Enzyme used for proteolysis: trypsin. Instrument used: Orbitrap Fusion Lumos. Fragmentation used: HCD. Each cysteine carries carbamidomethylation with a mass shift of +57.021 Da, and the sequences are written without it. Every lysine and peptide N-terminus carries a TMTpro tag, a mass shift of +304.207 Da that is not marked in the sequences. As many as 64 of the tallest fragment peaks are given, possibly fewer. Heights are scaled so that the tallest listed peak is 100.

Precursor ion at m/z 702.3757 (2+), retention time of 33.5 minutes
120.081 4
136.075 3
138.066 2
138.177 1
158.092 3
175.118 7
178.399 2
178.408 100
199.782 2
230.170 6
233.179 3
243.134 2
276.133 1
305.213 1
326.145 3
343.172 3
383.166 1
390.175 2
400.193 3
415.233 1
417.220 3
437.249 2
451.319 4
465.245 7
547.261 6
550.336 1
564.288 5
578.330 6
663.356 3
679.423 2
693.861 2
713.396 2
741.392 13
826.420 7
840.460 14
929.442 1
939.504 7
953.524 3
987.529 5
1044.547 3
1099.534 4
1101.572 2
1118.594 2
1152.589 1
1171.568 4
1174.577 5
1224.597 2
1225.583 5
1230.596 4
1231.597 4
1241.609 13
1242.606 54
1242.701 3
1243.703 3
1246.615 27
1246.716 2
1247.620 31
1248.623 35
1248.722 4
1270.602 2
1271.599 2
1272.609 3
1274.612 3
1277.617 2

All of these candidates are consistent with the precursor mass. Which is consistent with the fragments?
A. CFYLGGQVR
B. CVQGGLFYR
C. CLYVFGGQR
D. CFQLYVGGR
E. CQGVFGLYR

(C)

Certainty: 99%
Annotated peaks:
120.081  imm F
136.075  imm Y
158.092  y1-NH3
175.118  y1
305.213  cleaved tag
343.172  y3-NH3
390.175  int(FGGQ)
400.193  y4-NH3
417.220  y4
437.249  a1
465.245  b1
547.261  y5-NH3
550.336  a2
564.288  y5
578.330  b2
663.356  y6
693.861  p-NH3++
713.396  a3
741.392  b3
826.420  y7
840.460  b4
939.504  y8
987.529  b5
1044.547  b6
1101.572  b7